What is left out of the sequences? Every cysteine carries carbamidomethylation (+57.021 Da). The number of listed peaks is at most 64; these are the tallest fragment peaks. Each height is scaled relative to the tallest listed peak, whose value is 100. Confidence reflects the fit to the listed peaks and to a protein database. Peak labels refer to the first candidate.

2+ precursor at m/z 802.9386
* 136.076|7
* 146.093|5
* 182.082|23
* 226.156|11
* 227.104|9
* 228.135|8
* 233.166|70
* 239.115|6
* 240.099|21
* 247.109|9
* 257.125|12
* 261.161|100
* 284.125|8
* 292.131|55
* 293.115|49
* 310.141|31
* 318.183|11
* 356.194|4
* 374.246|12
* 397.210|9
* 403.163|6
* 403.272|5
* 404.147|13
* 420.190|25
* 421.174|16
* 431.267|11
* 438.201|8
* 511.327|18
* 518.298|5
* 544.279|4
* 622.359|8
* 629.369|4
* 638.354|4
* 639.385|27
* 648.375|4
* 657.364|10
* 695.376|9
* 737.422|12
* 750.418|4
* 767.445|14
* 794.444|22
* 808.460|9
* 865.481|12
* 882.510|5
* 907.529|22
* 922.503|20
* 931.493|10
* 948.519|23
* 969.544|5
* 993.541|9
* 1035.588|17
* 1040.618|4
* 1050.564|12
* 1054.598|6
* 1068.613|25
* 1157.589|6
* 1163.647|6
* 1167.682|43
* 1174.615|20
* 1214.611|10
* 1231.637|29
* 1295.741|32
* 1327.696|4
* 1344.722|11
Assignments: 136.08 Y immonium; 182.08 y1; 226.16 int. PK; 227.10 int. PE; 228.14 int. VQ; 233.17 a2; 257.13 int. QQ; 261.16 b2; 284.13 int. GPE; 292.13 y2-H2O; 293.12 y2-NH3; 310.14 y2; 318.18 int. FLG; 356.19 int. VQQ; 374.25 b3; 397.21 int. LGPE; 403.27 a4; 420.19 y3-H2O; 421.17 y3-NH3; 431.27 b4; 438.20 y3; 511.33 int. PKSVV; 629.37 a6; 638.35 int. PEPKSV; 639.39 int. PKSVVQ; 648.38 b12 2+; 657.36 b6; 865.48 b8-NH3; 882.51 b8; 931.49 y8-NH3; 948.52 y8; 969.54 b9; 1040.62 a10; 1068.61 b10; 1157.59 y10-NH3; 1167.68 b11; 1174.62 y10; 1214.61 y11-NH3; 1231.64 y11; 1295.74 b12; 1327.70 y12-NH3; 1344.72 y12
Call: IFLGPEPKSVVQQY, probability 0.99
Modifications: none
Molecular formula: C76H117N17O21
Error: +1.0 ppm
Bonds covered: 10 of 13
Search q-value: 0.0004
Protein match: Lysosomal alpha-glucosidase (GAA, P10253)
Protein positions: 341-354
Residues whose order the peaks leave open: I1-F2, P5-E6, P7-K8

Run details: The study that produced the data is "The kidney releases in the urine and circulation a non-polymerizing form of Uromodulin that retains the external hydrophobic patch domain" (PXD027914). Taxonomy: Homo sapiens. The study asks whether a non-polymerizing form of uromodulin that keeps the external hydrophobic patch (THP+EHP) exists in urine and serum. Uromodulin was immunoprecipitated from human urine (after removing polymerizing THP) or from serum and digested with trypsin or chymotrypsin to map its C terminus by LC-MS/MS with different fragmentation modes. Sample details: method: Orbitrap Fusion Lumos, chymotrypsin digest, EThcD. Digestion was done with chymotrypsin. The fragmentation method was HCD.